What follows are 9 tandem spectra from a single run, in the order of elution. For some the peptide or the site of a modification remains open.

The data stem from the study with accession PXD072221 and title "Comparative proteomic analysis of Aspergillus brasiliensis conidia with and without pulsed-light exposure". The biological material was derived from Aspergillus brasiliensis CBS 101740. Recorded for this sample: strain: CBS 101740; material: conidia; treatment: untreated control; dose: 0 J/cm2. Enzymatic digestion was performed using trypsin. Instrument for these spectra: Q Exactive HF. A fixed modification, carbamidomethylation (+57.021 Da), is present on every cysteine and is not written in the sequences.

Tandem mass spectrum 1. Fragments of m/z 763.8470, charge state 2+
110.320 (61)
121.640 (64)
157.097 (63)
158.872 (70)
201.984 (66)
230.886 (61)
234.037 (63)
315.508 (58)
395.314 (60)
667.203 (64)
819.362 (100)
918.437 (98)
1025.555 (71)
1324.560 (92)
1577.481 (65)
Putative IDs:
#1 TTSGDFVTNEYHR | 0.60
Matched peaks:
819.362	y6+
918.437	y7+

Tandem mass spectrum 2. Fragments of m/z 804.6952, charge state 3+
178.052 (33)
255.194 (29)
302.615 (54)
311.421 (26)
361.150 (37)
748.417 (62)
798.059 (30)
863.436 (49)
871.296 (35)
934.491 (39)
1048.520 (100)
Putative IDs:
#1 QNYM(ox)SM(ox)TFETVNADGSIKSEK | 0.60
Matched peaks:
748.417	y7+
863.436	y8+
871.296	b7-NH3+
934.491	y9+
1048.520	y10+

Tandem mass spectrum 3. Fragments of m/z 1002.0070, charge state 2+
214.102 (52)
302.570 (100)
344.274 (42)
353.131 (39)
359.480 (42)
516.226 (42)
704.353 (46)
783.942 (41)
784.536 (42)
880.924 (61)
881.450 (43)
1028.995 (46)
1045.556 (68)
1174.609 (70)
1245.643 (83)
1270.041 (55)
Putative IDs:
#1 ELSADLEAEGGVKSPEMLK | 0.90
Matched peaks:
516.226	b5+
704.353	y6+
880.924	y17++
1045.556	y10+
1174.609	y11+
1245.643	y12+

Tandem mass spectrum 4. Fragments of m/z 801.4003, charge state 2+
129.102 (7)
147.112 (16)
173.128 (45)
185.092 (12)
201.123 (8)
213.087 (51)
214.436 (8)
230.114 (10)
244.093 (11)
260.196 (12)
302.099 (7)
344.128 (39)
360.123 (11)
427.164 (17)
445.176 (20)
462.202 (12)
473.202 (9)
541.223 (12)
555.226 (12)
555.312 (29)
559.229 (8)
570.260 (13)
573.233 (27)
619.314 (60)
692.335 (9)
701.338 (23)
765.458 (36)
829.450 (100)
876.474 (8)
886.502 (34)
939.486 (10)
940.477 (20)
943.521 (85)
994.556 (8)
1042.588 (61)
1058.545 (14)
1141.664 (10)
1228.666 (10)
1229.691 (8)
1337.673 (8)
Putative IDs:
#1 SLPDMTQPLPM(ox)DIK | 0.90
Matched peaks:
129.102	y1-H2O+
147.112	y1+
173.128	a2+
201.123	b2+
260.196	y2+
344.128	internal PDM
360.123	internal PM(ox)D
445.176	internal PDMT
473.202	internal LPM(ox)D
555.312	y5-CH4SO+
570.260	internal PLPM(ox)D
573.233	internal PDMTQ
619.314	y5+
692.335	y12-H2O++
701.338	y12++
829.450	y7+
939.486	y8-H2O+
940.477	y8-NH3+
994.556	y9-CH4SO+
1058.545	y9+
1337.673	y12-CH4SO+
Apparently also in the isolation window: AGDESVVGPTTELLGR, charge 2, m/z 800.91; its peaks: b3+ 244.093, y8+ 886.502, y9+ 943.521, y10+ 1042.588

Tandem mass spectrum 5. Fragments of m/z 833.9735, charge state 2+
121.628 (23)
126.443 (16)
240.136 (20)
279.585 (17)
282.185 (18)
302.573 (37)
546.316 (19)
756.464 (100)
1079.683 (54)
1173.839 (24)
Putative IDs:
#1 GTVADGSPIIPISAQLK | 0.60
Matched peaks:
240.136	b3-H2O+
546.316	y5+
756.464	y7+
1079.683	y10+

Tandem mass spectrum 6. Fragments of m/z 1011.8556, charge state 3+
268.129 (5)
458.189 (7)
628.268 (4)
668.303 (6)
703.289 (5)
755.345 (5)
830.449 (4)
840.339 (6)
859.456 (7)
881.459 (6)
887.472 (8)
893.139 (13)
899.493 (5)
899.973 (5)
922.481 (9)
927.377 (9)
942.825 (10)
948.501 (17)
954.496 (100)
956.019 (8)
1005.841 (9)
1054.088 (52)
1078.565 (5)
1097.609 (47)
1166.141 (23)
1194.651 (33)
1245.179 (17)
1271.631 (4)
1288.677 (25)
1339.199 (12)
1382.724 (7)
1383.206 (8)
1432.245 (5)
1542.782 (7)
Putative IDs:
#1 GDPSTSTGHSPVIVRPGFYAENILLYSR | 0.90
Matched peaks:
458.189	b5+
628.268	b7-H2O+
703.289	b8+
840.339	b9+
899.493	y15++
927.377	b10+
956.019	y16++
1005.841	prec-H2O+++
1054.088	y18++
1097.609	y19++
1166.141	y20++
1194.651	y21++
1245.179	y22++
1288.677	y23++
1339.199	y24++
1382.724	y25++
1542.782	y13+

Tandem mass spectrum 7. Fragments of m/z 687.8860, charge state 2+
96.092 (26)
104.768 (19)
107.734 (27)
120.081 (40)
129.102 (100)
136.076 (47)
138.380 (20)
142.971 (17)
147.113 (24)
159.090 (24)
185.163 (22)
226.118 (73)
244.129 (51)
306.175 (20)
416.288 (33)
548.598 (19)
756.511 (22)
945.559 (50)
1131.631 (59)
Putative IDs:
#1 DKWSLTLDGLVK | 0.90
Matched peaks:
129.102	y1-H2O+
147.113	y1+
159.090	W immonium
226.118	b2-H2O+
244.129	b2+
416.288	y4+
945.559	y9+
1131.631	y10+

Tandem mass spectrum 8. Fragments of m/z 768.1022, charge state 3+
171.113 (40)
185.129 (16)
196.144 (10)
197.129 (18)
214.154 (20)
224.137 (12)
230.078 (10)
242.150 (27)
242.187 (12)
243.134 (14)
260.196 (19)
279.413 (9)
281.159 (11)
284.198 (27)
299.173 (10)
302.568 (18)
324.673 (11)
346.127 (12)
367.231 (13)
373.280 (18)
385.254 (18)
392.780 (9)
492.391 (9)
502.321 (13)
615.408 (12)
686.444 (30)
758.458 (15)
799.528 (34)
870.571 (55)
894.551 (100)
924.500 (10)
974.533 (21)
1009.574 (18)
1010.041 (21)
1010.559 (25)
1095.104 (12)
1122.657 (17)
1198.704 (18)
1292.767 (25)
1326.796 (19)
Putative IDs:
#1 LGLATDEYLKDNVALALELLK | 0.99
Matched peaks:
171.113	b2+
185.129	internal LA
230.078	internal DN
242.150	internal GLA
242.187	y2-H2O+
243.134	internal LE
260.196	y2+
284.198	b3+
373.280	y3+
502.321	y4+
615.408	y5+
686.444	y6+
799.528	y7+
870.571	y8+
974.533	y17++
1095.104	y20++
1198.704	y11+
1326.796	y12+

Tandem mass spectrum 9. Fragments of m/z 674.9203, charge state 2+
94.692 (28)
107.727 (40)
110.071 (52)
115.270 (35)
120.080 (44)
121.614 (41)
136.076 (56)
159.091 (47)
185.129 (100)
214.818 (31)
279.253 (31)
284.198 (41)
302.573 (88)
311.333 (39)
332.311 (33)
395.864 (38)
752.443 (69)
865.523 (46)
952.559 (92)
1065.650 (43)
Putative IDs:
#1 IAVLSLGFILFR | 0.90
Matched peaks:
120.080	F immonium
185.129	b2+
284.198	b3+
752.443	y6+
865.523	y7+
952.559	y8+
1065.650	y9+